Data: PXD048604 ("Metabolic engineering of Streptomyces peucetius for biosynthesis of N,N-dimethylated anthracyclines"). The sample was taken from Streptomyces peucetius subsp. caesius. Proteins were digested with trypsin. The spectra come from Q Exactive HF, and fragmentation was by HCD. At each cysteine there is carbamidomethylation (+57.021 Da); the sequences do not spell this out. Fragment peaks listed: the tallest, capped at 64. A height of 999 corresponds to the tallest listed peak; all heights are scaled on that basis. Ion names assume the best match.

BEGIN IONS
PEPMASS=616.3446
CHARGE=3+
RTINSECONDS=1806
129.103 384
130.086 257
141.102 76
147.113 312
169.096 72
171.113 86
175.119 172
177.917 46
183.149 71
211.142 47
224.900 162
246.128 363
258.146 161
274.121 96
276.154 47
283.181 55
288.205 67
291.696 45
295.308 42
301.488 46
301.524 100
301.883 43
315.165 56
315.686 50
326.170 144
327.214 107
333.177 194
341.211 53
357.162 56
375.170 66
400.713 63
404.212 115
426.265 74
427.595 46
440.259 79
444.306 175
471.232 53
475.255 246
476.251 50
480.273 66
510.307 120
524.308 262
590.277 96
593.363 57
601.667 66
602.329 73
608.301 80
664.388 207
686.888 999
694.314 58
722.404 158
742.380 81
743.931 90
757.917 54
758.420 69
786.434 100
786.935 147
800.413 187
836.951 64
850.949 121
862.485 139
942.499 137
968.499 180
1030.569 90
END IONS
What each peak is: y1-18 (129.103), y1-17 (130.086), internal AP-28 (141.102), y1 (147.113), internal AP (169.096), internal PL-28 (183.149), internal PL (211.142), y2-18 (258.146), y2 (276.154), y3-18 (315.165), internal PLD (326.170), y3 (333.177), b6^2 (341.211), y8^2 (400.713), y4 (404.212), b8^2 (440.259), y5 (475.255), y10-17^2 (476.251), b4-17 (480.273), b10^2 (524.308), y6 (590.277), b5-17 (593.363), b6-17 (664.388), b13^2 (686.888), b14^2 (722.404), b15^2 (757.917), b15^2 13C (758.420), b16^2 (786.434), b16^2 13C (786.935), y8 (800.413), b17^2 (850.949), b8-17 (862.485), y10 (968.499), b10-17 (1030.569)
Best candidate: SRRPLAPTPAPLDAAGEK
Estimated confidence: 0.99
Modifications: none | Formula: C80H135N25O25 | Precursor error: +3.2 ppm | Bond coverage: 9 of 17 | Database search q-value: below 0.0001 | Protein match: Phosphoenolpyruvate carboxylase (ppc, A0ABY6I6E5) | Residues: 444-461 | Species: Streptomyces peucetius | Order not fixed by the main ion series: S1-A6, P7-T8, P9-A10, P11-L12